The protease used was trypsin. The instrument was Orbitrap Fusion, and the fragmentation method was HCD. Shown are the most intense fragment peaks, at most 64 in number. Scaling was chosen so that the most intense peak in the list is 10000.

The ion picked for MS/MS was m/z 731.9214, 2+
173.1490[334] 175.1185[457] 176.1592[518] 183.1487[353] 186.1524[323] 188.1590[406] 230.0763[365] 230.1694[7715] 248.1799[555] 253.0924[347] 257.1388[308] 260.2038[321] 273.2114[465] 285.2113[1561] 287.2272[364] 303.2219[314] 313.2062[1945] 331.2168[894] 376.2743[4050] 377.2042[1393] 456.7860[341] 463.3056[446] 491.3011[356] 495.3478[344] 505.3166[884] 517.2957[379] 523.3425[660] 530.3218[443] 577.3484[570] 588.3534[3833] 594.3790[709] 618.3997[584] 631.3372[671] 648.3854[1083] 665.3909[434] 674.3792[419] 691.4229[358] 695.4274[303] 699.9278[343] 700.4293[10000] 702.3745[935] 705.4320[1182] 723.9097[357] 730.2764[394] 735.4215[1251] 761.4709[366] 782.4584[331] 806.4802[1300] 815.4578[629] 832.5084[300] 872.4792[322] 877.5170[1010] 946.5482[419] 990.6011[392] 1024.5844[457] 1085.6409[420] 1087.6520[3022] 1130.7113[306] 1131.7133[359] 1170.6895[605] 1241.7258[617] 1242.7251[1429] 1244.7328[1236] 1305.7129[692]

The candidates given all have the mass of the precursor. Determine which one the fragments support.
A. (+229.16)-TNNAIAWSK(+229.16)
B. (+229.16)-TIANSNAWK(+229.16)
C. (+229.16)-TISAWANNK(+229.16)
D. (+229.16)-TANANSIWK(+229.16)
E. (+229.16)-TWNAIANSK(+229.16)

Choice E, (+229.16)-TWNAIANSK(+229.16).

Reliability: almost certain, 99%
Peak identities: 376.2743: y1, 463.3056: y2, 577.3484: y3, 648.3854: y4, 761.4709: y5, 832.5084: y6, 946.5482: y7, 331.2168: b1, 517.2957: b2, 631.3372: b3, 702.3745: b4, 815.4578: b5, 303.2219: a1, 674.3792: a4, 230.1694: cleaved tag